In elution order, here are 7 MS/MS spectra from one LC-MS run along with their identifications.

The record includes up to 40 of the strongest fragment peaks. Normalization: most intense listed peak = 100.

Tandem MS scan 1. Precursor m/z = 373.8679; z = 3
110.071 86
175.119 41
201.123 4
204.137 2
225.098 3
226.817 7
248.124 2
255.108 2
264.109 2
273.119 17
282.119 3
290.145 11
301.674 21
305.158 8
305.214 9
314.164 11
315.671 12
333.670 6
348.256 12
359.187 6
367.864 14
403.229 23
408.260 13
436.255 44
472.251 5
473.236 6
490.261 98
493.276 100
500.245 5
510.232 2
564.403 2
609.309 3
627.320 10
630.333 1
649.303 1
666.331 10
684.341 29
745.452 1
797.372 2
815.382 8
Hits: {"(+304.21)-MGHSIDR": "99%"}
Modified residues: a TMTpro tag on the N-terminus
Calculated mass: 1118.5827 Da
Explained intensity: 89%
Source protein: Large ribosomal subunit protein bL9 (rplI, Q6MRP1)
Observed mass: 1118.582 Da
Matched peaks: 110.071 imm. H, 175.119 y1, 201.123 internal SI, 225.098 internal HS, 264.109 internal GHS-H2O, 273.119 y2-NH3, 282.119 internal GHS, 290.145 y2, 305.158 y5-H2O 2+, 305.214 tag ion, 314.164 y5 2+, 315.671 b3 2+, 333.670 y6-H2O 2+, 359.187 b4 2+, 367.864 prec-H2O 3+, 403.229 y3, 408.260 a1, 436.255 b1, 472.251 y4-H2O, 490.261 y4, 493.276 b2, 609.309 y5-H2O, 627.320 y5, 630.333 b3, 666.331 y6-H2O, 684.341 y6

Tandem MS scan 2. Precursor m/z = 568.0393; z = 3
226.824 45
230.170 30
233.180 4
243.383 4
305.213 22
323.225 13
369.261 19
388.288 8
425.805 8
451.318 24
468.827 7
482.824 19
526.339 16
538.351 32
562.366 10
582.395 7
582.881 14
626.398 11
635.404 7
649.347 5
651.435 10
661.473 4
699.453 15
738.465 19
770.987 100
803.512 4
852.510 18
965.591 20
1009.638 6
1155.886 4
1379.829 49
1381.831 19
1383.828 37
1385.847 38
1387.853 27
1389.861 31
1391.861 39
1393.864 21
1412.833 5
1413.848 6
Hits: {"(+304.21)-K(+304.21)LNSLSK(+304.21)": "99%"}
Modified residues: a TMTpro tag on the N-terminus, a TMTpro tag on K1 and a TMTpro tag on K7
Calculated mass: 1701.0970 Da
Explained intensity: 31%
Source protein: Uncharacterized protein (Bd2680, Q6MJT8)
Observed mass: 1701.096 Da
Matched peaks: 305.213 tag ion, 369.261 b1 2+, 425.805 b2 2+, 451.318 y1, 482.824 b3 2+, 526.339 b4 2+, 538.351 y2, 562.366 prec-NH3 3+, 582.881 b5 2+, 626.398 b6 2+, 651.435 y3, 738.465 y4, 852.510 y5, 965.591 y6

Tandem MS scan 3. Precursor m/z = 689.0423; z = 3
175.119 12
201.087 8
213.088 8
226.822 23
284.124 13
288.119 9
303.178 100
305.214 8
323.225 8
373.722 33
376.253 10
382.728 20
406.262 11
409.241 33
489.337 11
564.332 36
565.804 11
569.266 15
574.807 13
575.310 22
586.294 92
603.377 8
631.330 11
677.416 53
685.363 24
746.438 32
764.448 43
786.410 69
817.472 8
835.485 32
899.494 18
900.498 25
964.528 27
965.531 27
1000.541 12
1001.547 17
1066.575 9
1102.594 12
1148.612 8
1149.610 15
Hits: {"(+304.21)-TTGLSAETTITVPADQR": "99%"}
Modified residues: a TMTpro tag on the N-terminus
Calculated mass: 2064.1024 Da
Explained intensity: 69%
Source protein: Pkn protein (pkn, Q6MIK7)
Observed mass: 2064.105 Da
Matched peaks: 175.119 y1, 201.087 internal AE, 284.124 internal PAD, 288.119 internal SAE, 303.178 y2, 305.214 tag ion, 406.262 b1, 564.332 b3, 569.266 y5-NH3, 586.294 y5, 677.416 b4, 685.363 y6, 746.438 b5-H2O, 764.448 b5, 786.410 y7, 817.472 b6-H2O, 835.485 b6, 899.494 y8, 964.528 b7, 965.531 b7 13C, 1000.541 y9, 1148.612 b9-H2O

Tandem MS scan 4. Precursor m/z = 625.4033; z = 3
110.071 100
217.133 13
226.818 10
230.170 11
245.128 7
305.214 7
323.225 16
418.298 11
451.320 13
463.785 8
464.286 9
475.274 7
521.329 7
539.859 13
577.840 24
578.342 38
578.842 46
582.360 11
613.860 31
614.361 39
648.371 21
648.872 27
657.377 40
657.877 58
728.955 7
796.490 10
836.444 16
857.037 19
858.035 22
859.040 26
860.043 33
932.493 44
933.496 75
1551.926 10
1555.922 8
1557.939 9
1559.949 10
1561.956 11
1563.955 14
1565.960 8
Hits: {"(+304.21)-LLK(+304.21)DTLMK(+304.21)": "90%"}
Modified residues: a TMTpro tag on the N-terminus, a TMTpro tag on K3 and a TMTpro tag on K8
Calculated mass: 1873.1892 Da
Explained intensity: 8%
Source protein: Pyruvate dehydrogenase E1 component (ace, Q6MQR6)
Observed mass: 1873.188 Da
Matched peaks: 305.214 tag ion, 418.298 b1, 451.320 y1, 539.859 b4 2+, 582.360 y2, 728.955 y7 2+, 796.490 y4

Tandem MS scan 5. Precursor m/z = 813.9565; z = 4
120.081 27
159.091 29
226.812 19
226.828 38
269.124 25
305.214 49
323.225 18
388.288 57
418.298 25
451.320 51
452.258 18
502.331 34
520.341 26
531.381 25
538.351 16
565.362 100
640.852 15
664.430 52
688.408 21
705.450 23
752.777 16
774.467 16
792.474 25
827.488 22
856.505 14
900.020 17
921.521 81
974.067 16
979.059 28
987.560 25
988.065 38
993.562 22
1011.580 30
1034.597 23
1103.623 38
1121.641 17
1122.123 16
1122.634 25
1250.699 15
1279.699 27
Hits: {"(+304.21)-LLSSSELSFWSK(+304.21)PGNPSYVNK(+304.21)": "99%"}
Modified residues: a TMTpro tag on the N-terminus, a TMTpro tag on K12 and a TMTpro tag on K21
Calculated mass: 3251.8012 Da
Explained intensity: 77%
Source protein: Cytochrome c domain-containing protein (Bd2528, Q6MK82)
Observed mass: 3251.797 Da
Matched peaks: 120.081 imm. F, 159.091 imm. W, 269.124 internal PGN, 305.214 tag ion, 418.298 b1, 451.320 y1, 502.331 internal SK(+304.21)-H2O, 520.341 internal SK(+304.21), 531.381 b2, 565.362 y2, 664.430 y3, 705.450 b4, 774.467 b5-H2O, 792.474 b5, 827.488 y4, 856.505 y10 2+, 900.020 y11 2+, 921.521 b6, 979.059 b12-NH3 2+, 987.560 b12 2+, 988.065 b12 2+ 13C, 993.562 y6-H2O, 1011.580 y6, 1034.597 b7, 1103.623 b8-H2O, 1121.641 b8, 1250.699 b9-H2O, 1279.699 y9

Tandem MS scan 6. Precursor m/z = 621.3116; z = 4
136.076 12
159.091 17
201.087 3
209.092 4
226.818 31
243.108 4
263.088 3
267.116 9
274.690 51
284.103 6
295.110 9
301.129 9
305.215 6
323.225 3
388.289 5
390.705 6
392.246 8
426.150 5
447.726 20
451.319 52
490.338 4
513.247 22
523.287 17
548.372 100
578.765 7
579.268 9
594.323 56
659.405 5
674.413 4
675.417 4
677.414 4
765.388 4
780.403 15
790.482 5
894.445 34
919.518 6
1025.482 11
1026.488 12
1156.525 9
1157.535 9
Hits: {"(+304.21)-SMAWNMMYMLGGGAEPK(+304.21)": "99%"}
Modified residues: a TMTpro tag on the N-terminus and a TMTpro tag on K17
Calculated mass: 2481.2174 Da
Explained intensity: 78%
Source protein: Citrate synthase (citZ, Q6MQB4)
Observed mass: 2481.217 Da
Matched peaks: 136.076 imm. Y, 159.091 imm. W, 201.087 internal AE, 243.108 internal GGGA, 263.088 internal MM, 267.116 internal MY-CO, 274.690 y2 2+, 295.110 internal MY, 301.129 internal WN, 305.215 tag ion, 392.246 b1, 426.150 internal MMY, 451.319 y1, 523.287 b2, 548.372 y2, 594.323 b3, 659.405 y3-H2O, 677.414 y3, 780.403 b4, 894.445 b5, 919.518 y7, 1025.482 b6, 1026.488 b6 13C, 1156.525 b7, 1157.535 b7 13C

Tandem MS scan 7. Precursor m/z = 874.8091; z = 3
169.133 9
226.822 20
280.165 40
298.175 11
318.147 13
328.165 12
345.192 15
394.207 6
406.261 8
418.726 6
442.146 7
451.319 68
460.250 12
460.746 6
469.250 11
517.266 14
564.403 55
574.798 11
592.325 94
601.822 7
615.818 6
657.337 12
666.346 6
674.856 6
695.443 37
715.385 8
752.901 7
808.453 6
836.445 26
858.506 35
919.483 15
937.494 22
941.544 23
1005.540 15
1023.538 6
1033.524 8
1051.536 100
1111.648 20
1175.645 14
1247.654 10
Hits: {"(+304.21)-TGEPFTNPVTVGIM(+15.99)YMLK(+304.21)": "99%"}
Modified residues: a TMTpro tag on the N-terminus, oxidation on M14 and a TMTpro tag on K18
Calculated mass: 2621.4094 Da
Explained intensity: 78%
Source protein: DNA-directed RNA polymerase subunit beta (rpoB, Q6MJ09)
Observed mass: 2621.405 Da
Matched peaks: 280.165 internal PVT-H2O, 298.175 internal PVT, 318.147 internal GIM(+15.99), 406.261 b1, 442.146 internal M(+15.99)YM, 451.319 y1, 564.403 y2, 592.325 b3, 695.443 y3, 808.453 a5, 836.445 b5, 858.506 y4, 919.483 b6-H2O, 937.494 b6, 941.544 y5-CH4SO, 1005.540 y5, 1023.538 a7, 1033.524 b7-H2O, 1051.536 b7, 1111.648 y7-CH4SO, 1175.645 y7, 1247.654 b9

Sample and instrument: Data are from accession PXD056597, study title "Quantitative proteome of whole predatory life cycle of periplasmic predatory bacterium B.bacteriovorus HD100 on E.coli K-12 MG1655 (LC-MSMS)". The biological source of the sample is Bdellovibrio bacteriovorus HD100. The study measures the proteome of the predatory bacterium Bdellovibrio bacteriovorus HD100 across its whole predatory life cycle on Escherichia coli K-12 MG1655 prey, sampling from 15 min to 7 h after mixing, plus attack-phase predator and prey-only controls. Each biological replicate (five in total) was TMTpro 18-plex labelled with a pooled reference, then fractionated at high pH before LC-MS/MS. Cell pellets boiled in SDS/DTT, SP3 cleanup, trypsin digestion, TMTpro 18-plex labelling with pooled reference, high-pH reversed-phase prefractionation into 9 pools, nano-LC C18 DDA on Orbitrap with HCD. For digestion, trypsin was used. Instrument | Orbitrap Fusion Lumos.